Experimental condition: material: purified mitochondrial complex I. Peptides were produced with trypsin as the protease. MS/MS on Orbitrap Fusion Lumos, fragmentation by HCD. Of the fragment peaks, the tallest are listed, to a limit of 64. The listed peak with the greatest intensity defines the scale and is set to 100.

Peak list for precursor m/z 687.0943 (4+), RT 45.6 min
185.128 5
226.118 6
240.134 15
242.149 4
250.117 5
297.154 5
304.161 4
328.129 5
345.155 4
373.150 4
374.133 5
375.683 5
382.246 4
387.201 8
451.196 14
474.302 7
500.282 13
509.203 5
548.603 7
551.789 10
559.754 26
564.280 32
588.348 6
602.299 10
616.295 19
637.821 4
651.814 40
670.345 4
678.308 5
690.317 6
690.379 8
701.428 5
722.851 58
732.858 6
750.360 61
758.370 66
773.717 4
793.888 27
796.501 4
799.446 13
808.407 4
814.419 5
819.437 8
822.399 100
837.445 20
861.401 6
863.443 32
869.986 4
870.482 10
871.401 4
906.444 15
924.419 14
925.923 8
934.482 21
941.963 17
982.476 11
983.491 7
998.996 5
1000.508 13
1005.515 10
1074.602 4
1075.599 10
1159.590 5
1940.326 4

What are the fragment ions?
304.161 y2 +ER, 451.196 y3 +M(ox), 564.280 y4 +L, 750.360 y5 +W, 375.683 y5++, 863.443 y6 +L, 934.482 y7 +A, 1005.515 y8 +A, 551.789 y9++ +P, 1159.590 y10 +G, 690.317 b6, 924.419 b8 +YA, 559.754 b10++ +HG, 616.295 b11++ +L, 651.814 b12++ +A, 722.851 b14++ +AA, 758.370 b15++ +A, 793.888 b16++ +A, 822.399 b17++ +G, 548.603 b17+++, 906.444 b19++ +PA, 941.963 b20++ +A, 387.201 y3-CH4SO, 500.282 y4-CH4SO, 799.446 y6-CH4SO, 870.482 y7-CH4SO, 185.128 internal LA, 226.118 internal AGP, 240.134 internal PAA, 242.149 internal GLA, 297.154 internal AAGP

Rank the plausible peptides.
YARPSDYAHGLAAAAAGPAALWLM(ox)ER
Reliability: 99%
Could also be: none in contention

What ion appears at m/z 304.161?
Peak at m/z 304.161, assigned y2: the last 2 residues (ER), charge 1+.

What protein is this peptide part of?
NADH-ubiquinone oxidoreductase-like protein (CTHT_0011100, G0S0S8, Chaetomium thermophilum), residues 35 to 60.